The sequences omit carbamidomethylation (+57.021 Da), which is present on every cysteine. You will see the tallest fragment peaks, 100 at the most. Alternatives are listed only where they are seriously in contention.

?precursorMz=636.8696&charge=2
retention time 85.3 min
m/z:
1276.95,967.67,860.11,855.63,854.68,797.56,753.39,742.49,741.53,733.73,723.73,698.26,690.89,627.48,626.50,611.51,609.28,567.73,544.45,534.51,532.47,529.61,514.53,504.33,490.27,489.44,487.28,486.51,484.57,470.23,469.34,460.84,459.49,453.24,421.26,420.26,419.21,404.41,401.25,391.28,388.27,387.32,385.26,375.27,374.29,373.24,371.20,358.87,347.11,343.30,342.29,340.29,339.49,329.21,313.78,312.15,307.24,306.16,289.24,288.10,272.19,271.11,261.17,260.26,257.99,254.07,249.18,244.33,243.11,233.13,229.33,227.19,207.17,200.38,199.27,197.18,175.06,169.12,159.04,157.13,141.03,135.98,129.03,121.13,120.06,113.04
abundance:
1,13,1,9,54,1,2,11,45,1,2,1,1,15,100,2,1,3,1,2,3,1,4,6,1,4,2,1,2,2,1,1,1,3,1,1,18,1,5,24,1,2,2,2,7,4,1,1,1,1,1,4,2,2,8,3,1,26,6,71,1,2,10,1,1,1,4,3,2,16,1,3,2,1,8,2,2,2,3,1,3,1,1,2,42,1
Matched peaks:
- y_1, 175.06
- y_2-H2O, 288.10
- y_2, 306.16
- y_6++, 374.29
- y_3, 419.21
- y_3 M+1, 420.26
- y_9-H2O++, 514.53
- b_8, 854.68
- b_8 M+1, 855.63
- b_9, 967.67
Candidates:
1. RAVQATRALMR (0.90)
Elemental formula: C52H97N21O14S; Theoretical neutral mass: 1271.7245 Da; Mass error: +0.1 ppm; Cleavages seen: 4 of 10; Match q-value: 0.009

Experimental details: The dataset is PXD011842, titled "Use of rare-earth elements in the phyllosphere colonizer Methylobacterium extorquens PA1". The analysed material came from Methylorubrum extorquens PA1. The sample: strain: PA1; material: bacterial cells. Peptides were produced with trypsin as the protease. Mass spectrometer Orbitrap Fusion, fragmentation HCD. Expect fragment mass errors of up to 0.5 m/z.